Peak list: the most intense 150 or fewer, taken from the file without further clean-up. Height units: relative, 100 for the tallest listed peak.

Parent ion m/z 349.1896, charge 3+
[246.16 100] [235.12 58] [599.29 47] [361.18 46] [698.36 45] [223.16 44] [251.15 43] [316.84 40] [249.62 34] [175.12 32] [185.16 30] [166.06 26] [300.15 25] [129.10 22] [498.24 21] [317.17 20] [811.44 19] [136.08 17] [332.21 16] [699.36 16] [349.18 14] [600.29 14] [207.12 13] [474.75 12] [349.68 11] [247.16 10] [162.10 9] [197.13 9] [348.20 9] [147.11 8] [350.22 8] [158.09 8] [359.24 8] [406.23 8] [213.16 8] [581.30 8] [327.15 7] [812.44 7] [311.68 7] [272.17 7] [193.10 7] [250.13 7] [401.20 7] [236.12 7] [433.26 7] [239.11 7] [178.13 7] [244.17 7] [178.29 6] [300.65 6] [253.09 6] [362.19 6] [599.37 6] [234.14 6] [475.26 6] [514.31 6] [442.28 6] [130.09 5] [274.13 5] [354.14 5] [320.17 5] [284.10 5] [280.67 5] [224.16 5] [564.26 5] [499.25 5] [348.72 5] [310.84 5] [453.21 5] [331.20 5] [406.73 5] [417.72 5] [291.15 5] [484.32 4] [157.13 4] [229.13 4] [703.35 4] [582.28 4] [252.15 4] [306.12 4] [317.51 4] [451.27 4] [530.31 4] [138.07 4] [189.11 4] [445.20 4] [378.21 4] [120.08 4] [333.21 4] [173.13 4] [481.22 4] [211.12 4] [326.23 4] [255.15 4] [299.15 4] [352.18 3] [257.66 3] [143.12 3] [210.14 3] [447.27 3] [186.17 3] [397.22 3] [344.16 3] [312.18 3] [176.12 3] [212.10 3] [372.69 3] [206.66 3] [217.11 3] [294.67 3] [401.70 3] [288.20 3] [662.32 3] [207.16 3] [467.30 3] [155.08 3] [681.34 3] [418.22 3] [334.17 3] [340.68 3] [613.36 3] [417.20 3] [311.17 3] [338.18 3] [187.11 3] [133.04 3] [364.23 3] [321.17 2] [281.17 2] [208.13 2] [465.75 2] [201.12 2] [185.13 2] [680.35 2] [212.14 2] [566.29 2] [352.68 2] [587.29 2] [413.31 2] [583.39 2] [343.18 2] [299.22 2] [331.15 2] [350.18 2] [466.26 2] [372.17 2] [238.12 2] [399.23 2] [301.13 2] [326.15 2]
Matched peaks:
m/z 175.12: y1 +R
m/z 246.16: y2 +A
m/z 359.24: y3 +L
m/z 417.20: y7 2+
m/z 213.16: b2 +VL
m/z 158.09: y1-NH3
m/z 229.13: y2-NH3
m/z 185.16: a2
m/z 343.18: p-H2O 3+
m/z 176.12: y1 isotope
m/z 186.17: a2 isotope
m/z 247.16: y2 isotope
Peptide call: VLEESELAR [0.85]
Molecular formula: C44H76N12O17 | Calculated mass: 1044.5451 Da | Precursor error: +1.7 ppm | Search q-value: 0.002 | Protein: Neurabin-2 (Ppp1r9b, Q6R891) | Taxon: Mus musculus | Order not shown by the fragments: V1-L2, E3-E6

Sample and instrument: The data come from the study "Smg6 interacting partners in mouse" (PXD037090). Organism(s): Mus musculus. Peptides were produced with trypsin as the protease. Instrument = LTQ Orbitrap Elite; fragmentation = HCD.